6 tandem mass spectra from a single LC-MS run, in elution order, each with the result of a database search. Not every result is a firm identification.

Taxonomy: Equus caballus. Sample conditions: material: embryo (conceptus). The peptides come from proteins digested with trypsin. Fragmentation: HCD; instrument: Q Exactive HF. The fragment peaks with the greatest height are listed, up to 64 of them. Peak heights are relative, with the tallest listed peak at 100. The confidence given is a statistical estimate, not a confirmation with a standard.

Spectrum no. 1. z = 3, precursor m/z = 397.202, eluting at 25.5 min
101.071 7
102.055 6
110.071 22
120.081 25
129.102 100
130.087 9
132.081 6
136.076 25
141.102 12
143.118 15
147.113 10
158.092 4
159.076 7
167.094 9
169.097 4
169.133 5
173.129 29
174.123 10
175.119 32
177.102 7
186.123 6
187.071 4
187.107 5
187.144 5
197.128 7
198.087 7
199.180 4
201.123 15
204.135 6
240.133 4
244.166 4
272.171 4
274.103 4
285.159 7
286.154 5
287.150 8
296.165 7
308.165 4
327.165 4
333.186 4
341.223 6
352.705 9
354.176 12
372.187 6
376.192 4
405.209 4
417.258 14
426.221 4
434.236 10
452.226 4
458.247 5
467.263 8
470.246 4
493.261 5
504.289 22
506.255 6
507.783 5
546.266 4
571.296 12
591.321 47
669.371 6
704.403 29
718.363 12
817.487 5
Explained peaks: 102.055 = imm. E | 120.081 = imm. F | 158.092 = y1-NH3 | 175.119 = y1 | 286.154 = y2-H2O | 287.150 = b2-NH3 | 405.209 = y3 | 506.255 = y4
ID: FRPPE(cam)TTER
P(correct): 25%
Other possibilities: (cam)-FRPPETTER, 5%; none of these, 70%
The peaks do not settle the modification site.
Neutral mass: 1188.584 Da

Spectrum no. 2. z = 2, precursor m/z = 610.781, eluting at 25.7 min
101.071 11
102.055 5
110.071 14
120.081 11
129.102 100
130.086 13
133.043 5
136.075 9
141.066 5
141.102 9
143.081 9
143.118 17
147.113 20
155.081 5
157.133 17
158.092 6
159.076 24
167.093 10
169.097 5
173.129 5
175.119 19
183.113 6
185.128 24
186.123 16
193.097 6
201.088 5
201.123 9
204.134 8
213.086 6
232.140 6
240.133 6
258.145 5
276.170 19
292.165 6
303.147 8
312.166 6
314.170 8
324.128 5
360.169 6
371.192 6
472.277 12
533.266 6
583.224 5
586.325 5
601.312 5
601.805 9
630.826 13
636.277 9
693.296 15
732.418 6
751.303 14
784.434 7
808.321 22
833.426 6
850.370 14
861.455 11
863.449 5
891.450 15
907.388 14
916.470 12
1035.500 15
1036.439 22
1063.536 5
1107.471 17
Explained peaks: 102.055 = imm. E | 133.043 = imm. C(cam) | 157.133 = a2 | 158.092 = y1-NH3 | 175.119 = y1 | 185.128 = b2 | 314.170 = b3 | 533.266 = y4 | 693.296 = y5 | 808.321 = y6 | 907.388 = y7 | 1036.439 = y8 | 1107.471 = y9
ID: IAEVDC(cam)TAE(cam)R
P(correct): 65%
Other possibilities: none of these, 35%
Neutral mass: 1219.547 Da

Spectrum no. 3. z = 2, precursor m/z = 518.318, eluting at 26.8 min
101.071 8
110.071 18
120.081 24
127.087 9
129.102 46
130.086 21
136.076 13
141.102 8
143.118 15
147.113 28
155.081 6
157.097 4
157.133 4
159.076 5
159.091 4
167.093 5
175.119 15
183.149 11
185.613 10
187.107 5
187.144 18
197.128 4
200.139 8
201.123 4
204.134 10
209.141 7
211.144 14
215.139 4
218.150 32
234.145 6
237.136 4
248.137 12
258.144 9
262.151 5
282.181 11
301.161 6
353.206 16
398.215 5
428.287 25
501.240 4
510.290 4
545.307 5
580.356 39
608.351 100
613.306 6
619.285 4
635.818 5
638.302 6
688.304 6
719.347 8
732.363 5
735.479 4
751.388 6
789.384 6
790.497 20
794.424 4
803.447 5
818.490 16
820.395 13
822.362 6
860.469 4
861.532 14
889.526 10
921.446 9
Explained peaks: 129.102 = y1-H2O | 130.086 = y1-NH3 | 147.113 = y1 | 200.139 = y2-H2O | 201.123 = y2-NH3 | 218.150 = y2 | 248.137 = b4++ | 282.181 = internal-PLA | 301.161 = b2 | 353.206 = b6++ | 398.215 = b3 | 428.287 = y4 | 580.356 = a5 | 608.351 = b5 | 735.479 = y7 | 790.497 = a7 | 818.490 = b7 | 861.532 = a8 | 889.526 = b8
ID: (cam)-RSPPIPLAK
P(correct): 70%
Other possibilities: none of these, 30%
Neutral mass: 1034.621 Da

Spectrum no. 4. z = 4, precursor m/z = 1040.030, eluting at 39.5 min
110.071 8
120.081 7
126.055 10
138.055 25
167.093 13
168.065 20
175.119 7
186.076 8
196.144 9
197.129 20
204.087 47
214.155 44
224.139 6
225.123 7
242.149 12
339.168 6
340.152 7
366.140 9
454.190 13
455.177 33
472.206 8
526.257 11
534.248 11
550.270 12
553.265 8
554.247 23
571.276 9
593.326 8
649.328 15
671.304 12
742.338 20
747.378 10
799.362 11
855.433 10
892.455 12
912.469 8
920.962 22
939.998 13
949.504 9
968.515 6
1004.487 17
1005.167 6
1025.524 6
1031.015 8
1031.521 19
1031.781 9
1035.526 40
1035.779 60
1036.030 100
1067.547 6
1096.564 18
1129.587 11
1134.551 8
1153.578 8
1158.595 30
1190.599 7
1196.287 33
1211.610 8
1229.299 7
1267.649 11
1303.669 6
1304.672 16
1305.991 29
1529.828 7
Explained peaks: 110.071 = imm. H | 175.119 = y1 | 214.155 = a2 | 224.139 = b2-H2O | 225.123 = b2-NH3 | 242.149 = b2 | 339.168 = b3-H2O | 340.152 = b3-NH3 | 454.190 = b4-H2O | 455.177 = b4-NH3 | 472.206 = b4 | 534.248 = y4 | 553.265 = b5-H2O | 554.247 = b5-NH3 | 571.276 = b5 | 671.304 = y5 | 742.338 = y6 | 855.433 = y7 | 892.455 = y15++ | 968.515 = y8 | 1035.526 = precursor-H2O++++ | 1035.779 = precursor-NH3++++ | 1036.030 = precursor-NH3++++ iso1 | 1096.564 = y28+++ | 1129.587 = y29+++ | 1158.595 = y30+++ | 1196.287 = y31+++ | 1211.610 = y10 | 1229.299 = y32+++ | 1267.649 = y33+++ | 1304.672 = b34+++ | 1305.991 = y34+++
ID: QIDDVLSVASVRPAVLQVEC(cam)H(cam)PYLAQNELIAHC(cam)QAR
P(correct): 15%
Other possibilities: QIDDVLSVASVRPAVLQVE(cam)C(cam)HPYLAQNELIAHC(cam)QAR, 10%; none of these, 75%
The peaks do not settle the modification site.
Neutral mass: 4156.091 Da

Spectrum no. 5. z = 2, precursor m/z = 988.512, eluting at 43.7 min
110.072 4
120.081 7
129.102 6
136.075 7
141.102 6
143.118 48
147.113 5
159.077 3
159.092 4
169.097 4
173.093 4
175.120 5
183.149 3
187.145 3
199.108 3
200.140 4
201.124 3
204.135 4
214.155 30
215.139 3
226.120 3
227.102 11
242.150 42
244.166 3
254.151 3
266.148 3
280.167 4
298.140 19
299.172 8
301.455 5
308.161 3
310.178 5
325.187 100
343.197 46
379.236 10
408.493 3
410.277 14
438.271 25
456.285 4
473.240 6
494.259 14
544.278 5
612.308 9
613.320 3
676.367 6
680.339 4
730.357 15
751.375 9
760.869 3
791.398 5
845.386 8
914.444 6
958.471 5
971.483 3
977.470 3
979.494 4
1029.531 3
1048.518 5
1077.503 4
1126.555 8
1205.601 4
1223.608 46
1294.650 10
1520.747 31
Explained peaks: 129.102 = y1-H2O | 136.075 = imm. Y | 141.102 = internal-AP-CO | 143.118 = a1 | 147.113 = y1 | 159.092 = imm. W | 169.097 = internal-AP | 173.093 = internal-AT | 187.145 = internal-TL-CO | 199.108 = internal-PE-CO | 214.155 = a2 | 215.139 = internal-TL | 227.102 = internal-PE | 242.150 = b2 | 266.148 = internal-APP | 298.140 = internal-PEA | 310.178 = y2 | 325.187 = b3-H2O | 343.197 = b3 | 379.236 = internal-PPAI | 438.271 = b4-H2O | 456.285 = b4 | 473.240 = y3 | 494.259 = internal-PPAID | 544.278 = y4 | 612.308 = y10++ | 680.339 = internal-PPAIDW | 730.357 = y5 | 760.869 = y13++ | 845.386 = y6 | 958.471 = y7 | 1126.555 = y9 | 1205.601 = y10-H2O | 1223.608 = y10 | 1294.650 = y11 | 1520.747 = y13
ID: (cam)-LATLPEAPPAIDWAYYK
P(correct): 70%
Other possibilities: none of these, 30%
Neutral mass: 1975.009 Da

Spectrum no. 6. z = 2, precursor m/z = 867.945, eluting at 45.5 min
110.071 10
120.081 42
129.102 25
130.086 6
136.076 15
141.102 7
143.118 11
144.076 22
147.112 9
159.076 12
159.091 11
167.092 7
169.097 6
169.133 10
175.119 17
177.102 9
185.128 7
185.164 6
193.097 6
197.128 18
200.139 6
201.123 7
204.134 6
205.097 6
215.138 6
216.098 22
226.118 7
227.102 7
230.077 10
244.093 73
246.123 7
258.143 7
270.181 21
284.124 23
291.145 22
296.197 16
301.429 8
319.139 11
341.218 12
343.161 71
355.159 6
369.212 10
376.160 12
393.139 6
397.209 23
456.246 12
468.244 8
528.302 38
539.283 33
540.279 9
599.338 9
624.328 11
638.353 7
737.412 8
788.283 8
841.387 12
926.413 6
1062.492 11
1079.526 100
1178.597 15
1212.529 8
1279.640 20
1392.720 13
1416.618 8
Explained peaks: 120.081 = imm. F | 141.102 = internal-PA-CO | 169.097 = internal-PA | 169.133 = internal-VP-CO | 175.119 = y1 | 197.128 = internal-VP | 201.123 = internal-TV | 215.138 = internal-IT | 216.098 = a2 | 244.093 = b2 | 343.161 = b3 | 369.212 = internal-TVPA | 456.246 = b4 | 539.283 = b5-H2O | 638.353 = b6-H2O | 1062.492 = y9-NH3 | 1079.526 = y9 | 1178.597 = y10 | 1279.640 = y11 | 1392.720 = y12
ID: D(cam)AVITVPAFFNQAER
P(correct): 20%
Other possibilities: (cam)-DAVITVPAFFNQAER, 15%; none of these, 65%
The peaks do not settle the modification site.
Neutral mass: 1733.875 Da